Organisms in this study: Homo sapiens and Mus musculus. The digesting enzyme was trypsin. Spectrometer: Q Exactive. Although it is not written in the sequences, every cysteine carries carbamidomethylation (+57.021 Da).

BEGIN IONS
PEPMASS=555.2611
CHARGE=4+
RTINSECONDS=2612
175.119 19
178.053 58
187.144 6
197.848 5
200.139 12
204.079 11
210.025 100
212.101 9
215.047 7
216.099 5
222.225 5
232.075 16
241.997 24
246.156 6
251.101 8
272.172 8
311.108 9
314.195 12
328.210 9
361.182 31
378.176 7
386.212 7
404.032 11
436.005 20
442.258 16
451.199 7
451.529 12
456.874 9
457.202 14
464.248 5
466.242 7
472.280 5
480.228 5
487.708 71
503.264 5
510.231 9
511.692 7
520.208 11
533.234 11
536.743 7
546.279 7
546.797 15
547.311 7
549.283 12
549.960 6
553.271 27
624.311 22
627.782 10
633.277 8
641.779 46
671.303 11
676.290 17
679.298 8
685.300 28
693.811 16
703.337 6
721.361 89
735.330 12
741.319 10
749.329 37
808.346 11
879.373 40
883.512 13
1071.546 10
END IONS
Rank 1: ERERECNPPNSQPASYQR
ID confidence: 90%
Modified residues: only the fixed ones
Molecular formula: C89H140N32O33S
Theoretical neutral mass: 2216.9981 Da
Cleavages seen: 8 of 17
Order not fixed by the main ion series: E1-N7, P8-N10, Y16-Q17
Annotated peaks: y1+ at 175.119, y3+ at 466.242, y4+ at 553.271, y5+ at 624.311, y6+ at 721.361, y6++ at 361.182, b7++ at 487.708, b10++ at 641.779, b11++ at 685.300, b11+++ at 457.202, b12++ at 749.329, y12-NH3++ at 671.303, b10-NH3++ at 633.277, b11-H2O++ at 676.290